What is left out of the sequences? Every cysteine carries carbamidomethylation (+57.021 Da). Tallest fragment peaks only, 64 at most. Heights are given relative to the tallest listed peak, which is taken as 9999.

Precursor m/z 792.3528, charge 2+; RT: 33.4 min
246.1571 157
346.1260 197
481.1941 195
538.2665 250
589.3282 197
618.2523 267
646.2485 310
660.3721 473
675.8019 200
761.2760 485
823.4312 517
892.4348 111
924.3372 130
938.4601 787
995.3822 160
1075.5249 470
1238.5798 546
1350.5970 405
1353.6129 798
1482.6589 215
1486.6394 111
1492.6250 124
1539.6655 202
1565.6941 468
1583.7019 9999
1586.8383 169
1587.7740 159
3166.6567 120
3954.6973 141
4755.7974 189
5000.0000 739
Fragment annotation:
y(2) 246.1571
y(5) 589.3282
y(6) 660.3721
y(7) 823.4312
y(8) 938.4601
y(9) 1075.5249
y(9)(2+) 538.2665
y(10) 1238.5798
y(11) 1353.6129
y(12) 1482.6589
b(3) 346.1260
b(5) 646.2485
b(6) 761.2760
b(7) 924.3372
b(8) 995.3822
a(5) 618.2523
parent 1583.7019
Peptide call: TEDYHDYATIEAR
Confidence in the match: firm
Modified residues: none | Molecular formula: C68H98N18O26 | Precursor mass error: +0.7 ppm | Bond coverage: 9 of 12 | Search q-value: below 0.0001 | Order taken from the database: T9-E11, A12-R13

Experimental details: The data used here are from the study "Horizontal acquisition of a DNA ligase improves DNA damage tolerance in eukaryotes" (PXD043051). Origin (species): Adineta vaga. Recorded for this sample: material: whole animal soluble protein extract. The sample was digested using trypsin. Analysis was carried out on timsTOF Pro.